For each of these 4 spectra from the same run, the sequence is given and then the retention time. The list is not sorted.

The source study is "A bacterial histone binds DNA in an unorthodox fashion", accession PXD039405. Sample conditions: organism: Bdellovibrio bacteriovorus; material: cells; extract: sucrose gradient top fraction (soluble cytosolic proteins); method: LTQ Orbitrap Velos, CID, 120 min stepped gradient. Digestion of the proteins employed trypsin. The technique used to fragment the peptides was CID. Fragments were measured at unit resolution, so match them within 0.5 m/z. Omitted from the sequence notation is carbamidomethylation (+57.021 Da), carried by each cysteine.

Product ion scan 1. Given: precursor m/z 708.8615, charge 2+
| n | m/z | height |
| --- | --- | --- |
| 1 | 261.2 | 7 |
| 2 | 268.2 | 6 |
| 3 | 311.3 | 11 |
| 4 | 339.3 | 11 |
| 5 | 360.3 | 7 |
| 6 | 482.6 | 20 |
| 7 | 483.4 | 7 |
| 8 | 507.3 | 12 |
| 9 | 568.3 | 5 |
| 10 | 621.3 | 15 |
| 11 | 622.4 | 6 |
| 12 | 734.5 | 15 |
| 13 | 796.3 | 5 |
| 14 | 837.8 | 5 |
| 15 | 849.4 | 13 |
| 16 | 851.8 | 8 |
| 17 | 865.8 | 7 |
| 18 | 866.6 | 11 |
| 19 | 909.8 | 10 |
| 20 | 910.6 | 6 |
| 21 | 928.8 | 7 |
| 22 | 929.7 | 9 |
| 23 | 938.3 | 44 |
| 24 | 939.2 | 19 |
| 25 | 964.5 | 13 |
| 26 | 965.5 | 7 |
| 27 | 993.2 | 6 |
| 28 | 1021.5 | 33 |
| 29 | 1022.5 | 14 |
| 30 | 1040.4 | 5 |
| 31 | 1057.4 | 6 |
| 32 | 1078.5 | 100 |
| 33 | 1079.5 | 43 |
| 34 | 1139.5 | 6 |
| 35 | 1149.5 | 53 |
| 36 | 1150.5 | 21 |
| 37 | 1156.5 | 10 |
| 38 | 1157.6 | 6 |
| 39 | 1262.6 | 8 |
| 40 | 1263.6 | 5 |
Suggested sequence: GPLAGGDDLNFVNK
Certainty: 0.99
Also possible: none
Fragment assignments: {"1078.5": "y10", "1149.5": "y11", "1079.5": "y10 isotope", "1021.5": "y9", "1150.5": "y11 isotope", "482.6": "y8++", "621.3": "y5", "734.5": "y6", "1022.5": "y9 isotope", "849.4": "y7", "964.5": "y8", "507.3": "y4", "339.3": "b4", "311.3": "a4", "1156.5": "b12", "1262.6": "y12", "360.3": "y3", "261.2": "y2", "965.5": "y8 isotope", "622.4": "y5 isotope", "1157.6": "b12 isotope", "1139.5": "b12-NH3", "268.2": "b3", "1057.4": "b11", "796.3": "b9", "1263.6": "y12 isotope", "568.3": "b7", "1040.4": "b11-NH3"}
Retention time: 101.5 min

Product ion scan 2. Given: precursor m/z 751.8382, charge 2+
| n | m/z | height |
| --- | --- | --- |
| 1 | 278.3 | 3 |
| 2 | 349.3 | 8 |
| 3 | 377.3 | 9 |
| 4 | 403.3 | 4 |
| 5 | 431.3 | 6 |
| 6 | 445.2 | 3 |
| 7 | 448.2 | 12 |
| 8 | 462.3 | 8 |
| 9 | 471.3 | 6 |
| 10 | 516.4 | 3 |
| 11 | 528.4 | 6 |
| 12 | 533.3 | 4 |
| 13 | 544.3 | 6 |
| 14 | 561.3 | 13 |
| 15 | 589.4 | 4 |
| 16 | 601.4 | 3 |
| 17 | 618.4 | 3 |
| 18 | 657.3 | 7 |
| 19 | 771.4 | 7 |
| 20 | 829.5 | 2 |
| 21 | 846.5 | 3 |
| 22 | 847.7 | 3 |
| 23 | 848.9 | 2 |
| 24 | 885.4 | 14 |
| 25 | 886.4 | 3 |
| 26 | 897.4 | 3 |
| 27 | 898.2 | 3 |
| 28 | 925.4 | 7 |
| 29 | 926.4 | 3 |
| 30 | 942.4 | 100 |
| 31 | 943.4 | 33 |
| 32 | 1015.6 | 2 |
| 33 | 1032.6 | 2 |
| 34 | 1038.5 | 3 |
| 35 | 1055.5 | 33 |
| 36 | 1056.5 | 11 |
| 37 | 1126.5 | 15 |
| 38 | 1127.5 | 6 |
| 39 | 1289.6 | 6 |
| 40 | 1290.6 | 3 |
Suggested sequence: VNYAIGNNWDEAH
Certainty: 0.99
Also possible: none
Fragment assignments: {"942.4": "y8", "943.4": "y8 isotope", "1055.5": "y9", "1126.5": "y10", "885.4": "y7", "561.3": "b5", "448.2": "b4", "1056.5": "y9 isotope", "377.3": "b3", "349.3": "a3", "771.4": "y6", "657.3": "y5", "925.4": "y8-NH3", "471.3": "y4", "431.3": "b4-NH3", "1127.5": "y10 isotope", "544.3": "b5-NH3", "1289.6": "y11", "528.4": "y9++", "533.3": "a5", "886.4": "y7 isotope", "601.4": "b6-NH3", "846.5": "b8", "926.4": "y8-NH3 isotope", "1290.6": "y11 isotope", "1038.5": "y9-NH3", "618.4": "b6", "829.5": "b8-NH3", "1032.6": "b9", "1015.6": "b9-NH3"}
Retention time: 94.5 min

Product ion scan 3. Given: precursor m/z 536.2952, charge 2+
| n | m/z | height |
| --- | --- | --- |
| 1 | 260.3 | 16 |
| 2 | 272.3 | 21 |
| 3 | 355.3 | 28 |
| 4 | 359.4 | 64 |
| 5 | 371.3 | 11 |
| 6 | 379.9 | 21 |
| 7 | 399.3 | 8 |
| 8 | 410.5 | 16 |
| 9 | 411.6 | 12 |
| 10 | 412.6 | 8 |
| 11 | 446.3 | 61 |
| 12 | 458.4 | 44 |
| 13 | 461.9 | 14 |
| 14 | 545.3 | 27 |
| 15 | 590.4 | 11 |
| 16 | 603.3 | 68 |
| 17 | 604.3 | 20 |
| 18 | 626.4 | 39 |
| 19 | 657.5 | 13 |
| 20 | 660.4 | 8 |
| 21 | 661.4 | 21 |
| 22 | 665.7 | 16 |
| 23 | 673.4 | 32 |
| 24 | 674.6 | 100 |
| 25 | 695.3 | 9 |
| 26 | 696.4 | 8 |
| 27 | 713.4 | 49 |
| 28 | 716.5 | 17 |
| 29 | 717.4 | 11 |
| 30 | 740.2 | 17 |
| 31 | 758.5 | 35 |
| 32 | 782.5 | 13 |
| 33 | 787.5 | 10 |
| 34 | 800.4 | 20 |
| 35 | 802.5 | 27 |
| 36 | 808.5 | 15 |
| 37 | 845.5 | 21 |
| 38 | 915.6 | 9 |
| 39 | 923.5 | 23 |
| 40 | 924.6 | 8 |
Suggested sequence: GVLEQVSSPR
Certainty: 0.99
Also possible: none
Fragment assignments: {"359.4": "y3", "446.3": "y4", "713.4": "b7", "458.4": "y8++", "626.4": "b6", "673.4": "y6", "802.5": "y7", "545.3": "y5", "272.3": "y2", "800.4": "b8", "782.5": "b8-H2O", "371.3": "a4", "915.6": "y8", "399.3": "b4"}
Retention time: 66.7 min

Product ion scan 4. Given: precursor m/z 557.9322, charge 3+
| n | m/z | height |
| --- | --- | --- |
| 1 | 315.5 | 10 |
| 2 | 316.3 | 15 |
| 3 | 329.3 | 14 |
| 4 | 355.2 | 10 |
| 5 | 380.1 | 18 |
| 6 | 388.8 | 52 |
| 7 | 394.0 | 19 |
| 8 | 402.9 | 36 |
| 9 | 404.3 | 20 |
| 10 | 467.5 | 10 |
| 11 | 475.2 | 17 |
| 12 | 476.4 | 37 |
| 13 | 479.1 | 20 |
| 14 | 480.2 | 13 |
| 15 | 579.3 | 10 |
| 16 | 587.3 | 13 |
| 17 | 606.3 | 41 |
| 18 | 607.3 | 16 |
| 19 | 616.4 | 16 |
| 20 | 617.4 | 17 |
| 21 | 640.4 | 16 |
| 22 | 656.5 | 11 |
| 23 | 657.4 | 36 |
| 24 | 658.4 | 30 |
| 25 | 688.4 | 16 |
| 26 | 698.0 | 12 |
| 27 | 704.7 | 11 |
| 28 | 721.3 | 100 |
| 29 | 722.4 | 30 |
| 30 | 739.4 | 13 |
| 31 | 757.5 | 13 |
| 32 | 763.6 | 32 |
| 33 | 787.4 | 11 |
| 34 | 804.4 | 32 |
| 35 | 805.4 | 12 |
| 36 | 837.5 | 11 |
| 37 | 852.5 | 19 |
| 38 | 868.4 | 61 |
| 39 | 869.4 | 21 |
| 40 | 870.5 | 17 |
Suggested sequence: KREDGAFFDMNVDK
Certainty: 0.99
Also possible: none
Fragment assignments: {"721.3": "y6", "868.4": "y7", "606.3": "y5", "476.4": "b8++", "402.9": "b7++", "657.4": "b6", "804.4": "b7", "763.6": "b13++", "722.4": "y6 isotope", "869.4": "y7 isotope", "475.2": "y4", "607.3": "y5 isotope", "329.3": "b6++", "805.4": "b7 isotope", "656.5": "b11++"}
Retention time: 75.9 min